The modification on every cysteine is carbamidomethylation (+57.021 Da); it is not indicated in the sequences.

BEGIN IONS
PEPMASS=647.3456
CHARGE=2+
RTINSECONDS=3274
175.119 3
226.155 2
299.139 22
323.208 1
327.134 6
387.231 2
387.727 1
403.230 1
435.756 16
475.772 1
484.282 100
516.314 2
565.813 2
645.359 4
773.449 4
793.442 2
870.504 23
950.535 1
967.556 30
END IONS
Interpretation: YYPPKEIVER
ID confidence: 99%
Formula: C61H92N14O17 | Theoretical neutral mass: 1292.6765 Da | Bond coverage: 8 of 9 | Protein's organism: Aquifex aeolicus | Measured neutral mass: 1292.677 Da | Order not fixed by the main ion series: V8-E9
Peak labels: 175.119 y1, 226.155 internal PK, 299.139 a2, 323.208 internal PPK, 327.134 b2, 387.231 y6++, 403.230 y3, 435.756 y7++, 475.772 y8-NH3++, 484.282 y8++, 516.314 y4, 565.813 y9++, 645.359 y5, 773.449 y6, 870.504 y7, 950.535 y8-NH3, 967.556 y8

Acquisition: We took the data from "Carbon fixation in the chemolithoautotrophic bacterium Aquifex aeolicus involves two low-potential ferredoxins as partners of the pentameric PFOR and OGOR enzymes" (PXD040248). Taxon: Aquifex aeolicus. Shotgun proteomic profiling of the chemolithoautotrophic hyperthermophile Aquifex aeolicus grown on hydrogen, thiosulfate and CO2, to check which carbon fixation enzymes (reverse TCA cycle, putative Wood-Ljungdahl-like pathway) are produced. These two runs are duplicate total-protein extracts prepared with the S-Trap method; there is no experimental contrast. Cleaved with trypsin. Spectra were acquired by HCD fragmentation; the instrument was Q Exactive.